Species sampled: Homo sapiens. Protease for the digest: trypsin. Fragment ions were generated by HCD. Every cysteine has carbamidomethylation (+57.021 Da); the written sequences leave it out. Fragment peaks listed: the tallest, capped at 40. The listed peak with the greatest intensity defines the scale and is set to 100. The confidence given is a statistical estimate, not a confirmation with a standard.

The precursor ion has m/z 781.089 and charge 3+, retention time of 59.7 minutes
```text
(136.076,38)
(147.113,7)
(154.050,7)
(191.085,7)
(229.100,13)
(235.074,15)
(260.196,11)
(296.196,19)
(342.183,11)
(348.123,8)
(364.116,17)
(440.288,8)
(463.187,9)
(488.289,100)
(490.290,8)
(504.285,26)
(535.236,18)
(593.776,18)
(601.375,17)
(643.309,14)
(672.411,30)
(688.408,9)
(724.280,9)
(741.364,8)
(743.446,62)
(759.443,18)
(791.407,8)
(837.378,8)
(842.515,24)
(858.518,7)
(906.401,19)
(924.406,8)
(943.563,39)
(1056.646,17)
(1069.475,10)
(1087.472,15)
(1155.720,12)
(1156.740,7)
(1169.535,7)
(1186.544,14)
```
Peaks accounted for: 136.076 (immonium Y), 147.113 (y(1)), 229.100 (int. PM), 235.074 (b(2)), 260.196 (y(2)), 342.183 (int. LPM), 364.116 (b(3)), 463.187 (b(4)), 488.289 (y(4)), 601.375 (y(5)), 672.411 (y(6)), 743.446 (y(7)), 837.378 (b(7)), 842.515 (y(8)), 906.401 (b(8)-H2O), 924.406 (b(8)), 943.563 (y(9)), 1056.646 (y(10)), 1087.472 (b(9)), 1155.720 (y(11)), 1186.544 (b(10))
Leading candidate: SM(ox)EVNFLSYVVLTVAALPMLK [99%]
Protein match: 11-beta-hydroxysteroid dehydrogenase 1 (HSD11B1, P28845) | Residues: 139-159 | Neutral mass: 2340.245 Da